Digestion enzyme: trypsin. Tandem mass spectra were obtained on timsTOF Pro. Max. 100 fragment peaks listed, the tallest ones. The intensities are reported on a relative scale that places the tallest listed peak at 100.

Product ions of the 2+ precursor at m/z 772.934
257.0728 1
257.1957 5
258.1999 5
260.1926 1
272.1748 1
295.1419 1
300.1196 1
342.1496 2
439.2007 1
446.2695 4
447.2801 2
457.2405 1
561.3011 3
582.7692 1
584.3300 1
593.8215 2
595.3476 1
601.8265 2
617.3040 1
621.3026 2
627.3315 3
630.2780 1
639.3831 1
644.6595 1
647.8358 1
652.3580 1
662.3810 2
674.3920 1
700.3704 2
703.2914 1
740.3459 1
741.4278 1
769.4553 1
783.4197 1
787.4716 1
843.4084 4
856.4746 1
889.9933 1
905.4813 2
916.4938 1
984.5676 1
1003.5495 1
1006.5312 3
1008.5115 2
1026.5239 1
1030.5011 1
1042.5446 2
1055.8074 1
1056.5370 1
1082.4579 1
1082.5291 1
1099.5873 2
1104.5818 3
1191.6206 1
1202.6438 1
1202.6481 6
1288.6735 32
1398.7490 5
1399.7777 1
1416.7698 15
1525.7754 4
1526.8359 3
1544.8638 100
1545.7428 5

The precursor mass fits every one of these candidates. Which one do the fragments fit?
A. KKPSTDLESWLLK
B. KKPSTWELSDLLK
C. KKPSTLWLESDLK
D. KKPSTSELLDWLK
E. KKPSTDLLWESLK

Candidate D. Matched fragment ions of the b and y series: 8 for A, 8 for B, 8 for C, 14 for D and 8 for E.

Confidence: 0.99
Peak labels: b2 (257.1957), y2 (260.1926), y3 (446.2695), y4 (561.3011), y5 (674.3920), y12-17(2+) (700.3704), y6-18 (769.4553), y6 (787.4716), b9 (984.5676), y8 (1003.5495), b10 (1099.5873), y9 (1104.5818), y10 (1191.6206), y11 (1288.6735), b12 (1398.7490), y12 (1416.7698), parent (1544.8638)